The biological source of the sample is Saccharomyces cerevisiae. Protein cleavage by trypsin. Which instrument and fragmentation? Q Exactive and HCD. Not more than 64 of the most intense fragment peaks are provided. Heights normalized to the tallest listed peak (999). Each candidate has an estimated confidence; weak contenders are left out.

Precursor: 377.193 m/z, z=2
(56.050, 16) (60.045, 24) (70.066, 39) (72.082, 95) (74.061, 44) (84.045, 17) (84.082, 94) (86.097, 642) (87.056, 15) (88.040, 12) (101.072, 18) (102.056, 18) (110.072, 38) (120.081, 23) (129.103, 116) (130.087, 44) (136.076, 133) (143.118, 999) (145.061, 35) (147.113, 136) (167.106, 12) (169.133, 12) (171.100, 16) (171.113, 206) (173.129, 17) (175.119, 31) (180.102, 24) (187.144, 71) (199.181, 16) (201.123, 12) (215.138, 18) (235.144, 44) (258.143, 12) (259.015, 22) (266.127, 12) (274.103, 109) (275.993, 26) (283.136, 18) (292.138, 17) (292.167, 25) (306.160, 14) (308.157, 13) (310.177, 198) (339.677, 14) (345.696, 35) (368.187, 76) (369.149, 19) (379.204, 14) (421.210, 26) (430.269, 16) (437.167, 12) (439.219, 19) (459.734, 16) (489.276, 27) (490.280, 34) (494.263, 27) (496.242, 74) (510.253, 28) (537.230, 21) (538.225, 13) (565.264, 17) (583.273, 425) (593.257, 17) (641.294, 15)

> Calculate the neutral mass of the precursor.
The value is 752.371 Da, the product of (m/z − 1.00728) and 2.

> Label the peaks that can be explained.
147.11 y1; 310.18 y2; 439.22 y3; 496.24 y4; 583.27 y5; 292.14 y5++; 171.11 b2; 258.14 b3; 129.10 y1-H2O; 130.09 y1-NH3; 292.17 y2-H2O; 421.21 y3-H2O; 565.26 y5-H2O; 283.14 y5-H2O++; 339.68 y6-H2O++; 143.12 a2; 368.19 precursor-H2O++; 145.06 internal SG; 173.13 internal LS-CO; 201.12 internal LS; 274.10 internal SGE; 437.17 internal SGEY; 60.05 immonium S; 84.05 immonium E-H2O; 84.08 immonium K-NH3; 86.10 immonium L/I; 102.06 immonium E; 136.08 immonium Y

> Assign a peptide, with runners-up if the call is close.
GLSGEYK
Estimated confidence: secure